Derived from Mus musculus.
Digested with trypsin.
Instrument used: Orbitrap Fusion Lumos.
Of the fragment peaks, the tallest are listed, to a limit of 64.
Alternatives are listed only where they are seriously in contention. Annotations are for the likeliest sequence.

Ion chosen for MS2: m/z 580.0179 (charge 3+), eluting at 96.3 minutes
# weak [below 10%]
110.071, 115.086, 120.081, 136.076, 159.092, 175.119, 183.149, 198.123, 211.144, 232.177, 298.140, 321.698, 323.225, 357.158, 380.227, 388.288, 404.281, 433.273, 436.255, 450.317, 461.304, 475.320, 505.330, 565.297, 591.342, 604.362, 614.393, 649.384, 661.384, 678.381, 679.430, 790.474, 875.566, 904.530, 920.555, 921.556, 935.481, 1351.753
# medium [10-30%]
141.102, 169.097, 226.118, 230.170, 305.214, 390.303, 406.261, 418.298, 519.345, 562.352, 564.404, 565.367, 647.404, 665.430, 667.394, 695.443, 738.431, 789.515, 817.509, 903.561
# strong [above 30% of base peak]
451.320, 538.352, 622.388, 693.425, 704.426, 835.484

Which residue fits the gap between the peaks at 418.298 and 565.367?
The gap equals 147.069 and corresponds to phenylalanine (F), which has a residue mass of 147.068.

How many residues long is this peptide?
It contains 11 residues.

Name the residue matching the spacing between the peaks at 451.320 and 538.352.
For a gap of 87.032, the match is serine (S), with residue mass 87.032.

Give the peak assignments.
* 451.32 = y1
* 538.35 = y2
* 667.39 = y3
* 738.43 = y4
* 835.48 = y5
* 418.30 = b1
* 565.37 = b2
* 622.39 = b3
* 693.43 = b4
* 790.47 = b5
* 903.56 = b6
* 649.38 = y3-18
* 390.30 = a1
* 665.43 = a4
* 875.57 = a6
* 141.10 = internal AP-28
* 169.10 = internal AP
* 183.15 = internal PL-28
* 211.14 = internal PL
* 226.12 = internal GAP
* 298.14 = internal PAE
* 120.08 = imm F
* 305.21 = cleaved tag

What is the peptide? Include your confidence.
[TMTpro]-IFGAPLPAESK[TMTpro]
How sure: confident, 99%

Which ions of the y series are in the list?
y1, y2, y3, y4 and y5.

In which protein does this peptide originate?
Activator of basal transcription 1 (Abt1, Q9QYL7), residues 256 to 266.

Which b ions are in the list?
b1, b2, b3, b4, b5 and b6.

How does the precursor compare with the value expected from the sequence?
The m/z calculates to 580.0180, so the error is -0.2 ppm.